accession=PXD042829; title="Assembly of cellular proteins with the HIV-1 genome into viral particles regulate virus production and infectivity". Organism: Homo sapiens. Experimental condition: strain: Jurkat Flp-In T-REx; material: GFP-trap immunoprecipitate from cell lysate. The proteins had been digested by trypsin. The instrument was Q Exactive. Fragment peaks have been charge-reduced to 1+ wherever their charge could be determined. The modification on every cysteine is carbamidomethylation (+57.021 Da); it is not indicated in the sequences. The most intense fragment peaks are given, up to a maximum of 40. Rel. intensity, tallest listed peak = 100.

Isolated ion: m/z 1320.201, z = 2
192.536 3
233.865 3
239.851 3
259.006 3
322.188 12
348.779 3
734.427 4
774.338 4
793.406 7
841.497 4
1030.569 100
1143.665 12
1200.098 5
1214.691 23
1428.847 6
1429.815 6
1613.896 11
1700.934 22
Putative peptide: FGAGPGPGGLQSGQTIALPAQGLIEFR [strong]
Elemental formula: C119H187N33O35
Matched intensity: 83%
Cleavages seen: 7 of 26
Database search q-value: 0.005
From protein: Transcriptional regulator protein Pur-beta (PURB, Q96QR8)
Protein positions: 157-183
Organism: Homo sapiens
Peak identities:
- y(2), 322.188
- y(6), 734.427
- b(10)-H2O, 793.406
- y(9), 1030.569
- y(10), 1143.665
- y(11), 1214.691
- y(15), 1613.896
- y(16), 1700.934